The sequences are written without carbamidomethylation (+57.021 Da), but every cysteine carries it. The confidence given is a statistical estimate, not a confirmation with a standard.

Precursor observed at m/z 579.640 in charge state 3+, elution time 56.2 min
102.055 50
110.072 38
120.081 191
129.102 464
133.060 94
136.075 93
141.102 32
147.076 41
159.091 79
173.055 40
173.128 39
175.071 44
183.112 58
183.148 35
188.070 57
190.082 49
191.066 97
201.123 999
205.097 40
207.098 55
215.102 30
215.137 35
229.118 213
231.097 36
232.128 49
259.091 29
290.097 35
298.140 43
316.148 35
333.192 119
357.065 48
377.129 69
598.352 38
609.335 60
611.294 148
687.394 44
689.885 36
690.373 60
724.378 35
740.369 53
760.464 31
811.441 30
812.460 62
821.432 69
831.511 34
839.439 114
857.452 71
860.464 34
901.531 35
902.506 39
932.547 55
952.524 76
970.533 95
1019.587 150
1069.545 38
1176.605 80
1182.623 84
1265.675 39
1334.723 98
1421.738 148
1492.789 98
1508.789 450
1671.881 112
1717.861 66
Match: DLSSSDLSTASKIVKW
Estimated probability: 0.99
Calculated monoisotopic mass: 1735.8992 Da; Intensity explained: 46%; Backbone bonds with an ion: 10 of 15; Species: Mus musculus; Neutral mass: 1735.898 Da; Order not fixed by the main ion series: S5-L7, S11-V14
Peak labels: 201.123 [a2] | 1508.789 [y14] | 229.118 [b2] | 1019.587 [y9] | 1421.738 [y13] | 333.192 [y2] | 1334.723 [y12] | 159.091 [imm. W] | 377.129 [internal SSSD] | 932.547 [y8] | 175.071 [internal SS] | 298.140 [b3-H2O] | 147.076 [internal SS-CO] | 205.097 [y1] | 316.148 [b3] | 290.097 [internal SSD] | 831.511 [y7] | 760.464 [y6] | 811.441 [y15++]

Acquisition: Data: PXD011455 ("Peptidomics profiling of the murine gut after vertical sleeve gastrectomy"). The specimen is from Mus musculus. Experimental condition: extract: 80% acetonitrile supernatant, HLB solid phase extraction, reduced and alkylated peptides. Enzyme: none (no digestion step). The spectra were recorded on Q Exactive.